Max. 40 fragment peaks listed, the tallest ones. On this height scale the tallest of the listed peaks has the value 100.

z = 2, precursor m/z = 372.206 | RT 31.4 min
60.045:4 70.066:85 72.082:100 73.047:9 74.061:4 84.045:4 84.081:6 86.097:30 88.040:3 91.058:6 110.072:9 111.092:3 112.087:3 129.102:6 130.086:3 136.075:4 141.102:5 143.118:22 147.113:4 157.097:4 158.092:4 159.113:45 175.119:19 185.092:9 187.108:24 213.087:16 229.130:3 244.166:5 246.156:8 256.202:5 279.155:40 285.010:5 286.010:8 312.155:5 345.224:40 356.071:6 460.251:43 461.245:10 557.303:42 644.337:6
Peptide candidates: {"VSPDVAR": "99%"}
Mods: none
Chemical formula: C31H54N10O11
Monoisotopic mass: 742.3974 Da
Bonds covered: 6 of 6
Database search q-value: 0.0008
Source protein: Catalase (cat, Q9PT92)
Protein positions: 425-431
Residues whose order the peaks leave open: none
Identified fragments: 60.045 (imm. S), 70.066 (imm. P), 72.082 (imm. V), 88.040 (imm. D), 112.087 (imm. R-NH3), 157.097 (int. SP-CO), 158.092 (y1-NH3), 159.113 (a2), 175.119 (y1), 185.092 (int. SP), 187.108 (b2), 213.087 (int. PD), 229.130 (y2-NH3), 246.156 (y2), 279.155 (y5²⁺), 312.155 (int. PDV), 345.224 (y3), 460.251 (y4), 557.303 (y5), 644.337 (y6)

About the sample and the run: The sample derives from Danio rerio. Sample details: material: whole larvae; time: 6 days post fertilization. The digest was prepared with trypsin. Which instrument? Q Exactive.